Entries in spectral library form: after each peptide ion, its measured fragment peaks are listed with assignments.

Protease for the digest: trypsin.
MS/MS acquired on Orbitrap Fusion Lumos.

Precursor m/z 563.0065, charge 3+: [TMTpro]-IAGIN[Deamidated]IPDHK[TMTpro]
> 201.087 = 2
> 213.087 = 4 PD internal
> 226.813 = 11
> 226.829 = 16
> 230.148 = 13
> 230.170 = 7
> 231.097 = 6
> 294.693 = 19 y2++
> 297.681 = 13
> 305.214 = 14 whole tag
> 311.679 = 8
> 346.190 = 7
> 352.205 = 7 y3++
> 362.235 = 24
> 387.708 = 37
> 388.287 = 9
> 391.727 = 6 y4-H2O++
> 396.714 = 15
> 400.732 = 23 y4++
> 418.298 = 19 b1
> 450.320 = 7
> 451.320 = 100 y1
> 452.229 = 14
> 457.275 = 6 y5++
> 461.235 = 17
> 489.334 = 6 b2
> 490.771 = 9
> 521.289 = 8
> 541.959 = 9
> 546.356 = 16 b3
> 588.379 = 13 y2
> 594.357 = 6
> 616.340 = 4
> 622.352 = 27
> 635.365 = 3 y9++
> 639.325 = 3
> 653.415 = 5
> 659.440 = 5 b4
> 677.488 = 13
> 691.372 = 18
> 703.407 = 7 y3
> 709.383 = 20
> 739.407 = 8
> 748.523 = 7
> 763.438 = 5
> 774.468 = 52 b5
> 782.444 = 4 y4-H2O
> 792.419 = 24
> 800.459 = 18 y4
> 809.436 = 3
> 810.430 = 12
> 845.471 = 3
> 846.473 = 4
> 859.557 = 3 a6
> 883.499 = 2
> 887.548 = 8 b6
> 913.544 = 2 y5
> 921.462 = 2
> 939.474 = 17
> 964.519 = 2
> 982.513 = 3
> 1010.509 = 28
> 1099.631 = 2 b8
> 1123.601 = 2
Posterior probability: 99%